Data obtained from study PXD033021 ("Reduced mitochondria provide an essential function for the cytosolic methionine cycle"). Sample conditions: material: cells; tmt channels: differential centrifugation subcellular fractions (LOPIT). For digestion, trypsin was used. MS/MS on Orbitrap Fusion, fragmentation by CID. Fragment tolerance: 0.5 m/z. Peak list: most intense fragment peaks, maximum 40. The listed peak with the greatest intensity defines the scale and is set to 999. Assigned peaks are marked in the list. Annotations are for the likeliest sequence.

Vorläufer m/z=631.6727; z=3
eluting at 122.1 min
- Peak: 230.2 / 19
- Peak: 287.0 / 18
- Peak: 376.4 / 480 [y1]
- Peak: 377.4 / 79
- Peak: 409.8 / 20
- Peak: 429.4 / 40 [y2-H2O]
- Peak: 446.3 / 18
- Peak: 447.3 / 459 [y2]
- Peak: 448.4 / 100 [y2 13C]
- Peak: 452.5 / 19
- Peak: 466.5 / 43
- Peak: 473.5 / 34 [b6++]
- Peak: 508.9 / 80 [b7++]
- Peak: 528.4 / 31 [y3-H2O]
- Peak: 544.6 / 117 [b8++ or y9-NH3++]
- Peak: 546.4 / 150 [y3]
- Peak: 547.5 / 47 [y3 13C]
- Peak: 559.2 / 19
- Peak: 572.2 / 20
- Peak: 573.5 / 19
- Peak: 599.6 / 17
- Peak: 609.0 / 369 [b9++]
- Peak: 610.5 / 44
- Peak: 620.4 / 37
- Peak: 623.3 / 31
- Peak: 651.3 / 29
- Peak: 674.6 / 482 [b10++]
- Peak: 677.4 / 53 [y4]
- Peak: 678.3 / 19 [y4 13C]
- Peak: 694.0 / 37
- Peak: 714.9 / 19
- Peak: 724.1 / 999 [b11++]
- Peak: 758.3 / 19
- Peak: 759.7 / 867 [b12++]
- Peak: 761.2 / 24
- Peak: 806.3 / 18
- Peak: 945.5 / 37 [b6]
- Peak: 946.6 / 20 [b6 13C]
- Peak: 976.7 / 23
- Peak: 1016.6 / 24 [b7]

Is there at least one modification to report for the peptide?
Yes, report a TMT 6/10/11-plex tag on the N-terminus, oxidation on M1 and a TMT 6/10/11-plex tag on K13.

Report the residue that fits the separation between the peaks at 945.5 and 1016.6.
The spacing of 71.1 matches alanine (A), whose residue mass is 71.0.

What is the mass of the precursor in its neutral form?
By the relation M = (m/z − 1.00728) × 3, M is 1891.996 Da.

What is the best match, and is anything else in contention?
(+229.16)-M(+15.99)PWEGVAAEMVAK(+229.16) (0.99)

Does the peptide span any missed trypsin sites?
There are none.

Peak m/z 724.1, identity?
The peak at m/z 724.1 is the ion b11++, which here means the first 11 residues (MPWEGVAAEMV), charge 2+.